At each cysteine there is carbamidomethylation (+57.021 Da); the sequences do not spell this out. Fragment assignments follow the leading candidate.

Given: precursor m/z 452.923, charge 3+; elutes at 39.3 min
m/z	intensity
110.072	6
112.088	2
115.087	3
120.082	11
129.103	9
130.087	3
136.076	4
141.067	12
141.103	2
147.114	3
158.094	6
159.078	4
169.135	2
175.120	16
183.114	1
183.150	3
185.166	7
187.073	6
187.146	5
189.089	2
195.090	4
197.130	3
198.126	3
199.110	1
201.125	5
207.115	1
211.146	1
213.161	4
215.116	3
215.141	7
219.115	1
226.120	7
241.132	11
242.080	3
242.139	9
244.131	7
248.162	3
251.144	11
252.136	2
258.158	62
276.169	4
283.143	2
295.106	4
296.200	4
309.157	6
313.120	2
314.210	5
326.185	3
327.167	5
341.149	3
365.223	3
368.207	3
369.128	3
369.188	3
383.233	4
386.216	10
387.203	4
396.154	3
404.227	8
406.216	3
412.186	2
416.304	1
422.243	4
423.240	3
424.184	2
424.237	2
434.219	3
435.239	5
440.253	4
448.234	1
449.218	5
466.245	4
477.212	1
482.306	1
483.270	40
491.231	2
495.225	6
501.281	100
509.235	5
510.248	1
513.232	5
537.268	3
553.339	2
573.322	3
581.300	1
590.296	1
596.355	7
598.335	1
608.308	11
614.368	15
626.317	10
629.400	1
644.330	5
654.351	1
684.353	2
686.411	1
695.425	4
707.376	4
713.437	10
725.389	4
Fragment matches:
175.120 y1
276.169 y2
404.227 y3
501.281 y4
251.144 y4(2+)
614.368 y5
713.437 y6
187.073 b2
644.330 b7
158.094 y1-17
258.158 y2-18
386.216 y3-18
387.203 y3-17
483.270 y4-18
242.139 y4-18(2+)
596.355 y5-18
695.425 y6-18
313.120 b4-18
412.186 b5-18
513.232 b6-18
626.317 b7-18
725.389 b8-18
159.078 a2
183.114 int(VT-18)
183.150 int(LP-28)
185.166 int(LV-28)
187.146 int(TL-28)
197.130 int(TL-18)
198.126 int(PQ-28)
201.125 int(VT)
211.146 int(LP)
213.161 int(LV)
215.141 int(TL)
226.120 int(PQ)
244.131 int(GSV)
296.200 int(VTL-18)
309.157 int(PQT-18)
314.210 int(VTL)
327.167 int(PQT)
440.253 int(LPQT)
112.088 R-17 immonium
Ranking:
* ADGSVTLVLPQTR | 0.99
Theoretical neutral mass: 1355.7409 Da; Explained intensity: 68%; Cleavages seen: 7 of 12; Protein: Metallo-beta-lactamase domain-containing protein 1 (MBLAC1, A4D2B0); Organism: Homo sapiens; Precursor neutral mass: 1355.747 Da

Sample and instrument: Biological source: Homo sapiens. The digest was prepared with trypsin. Dissociation method: HCD.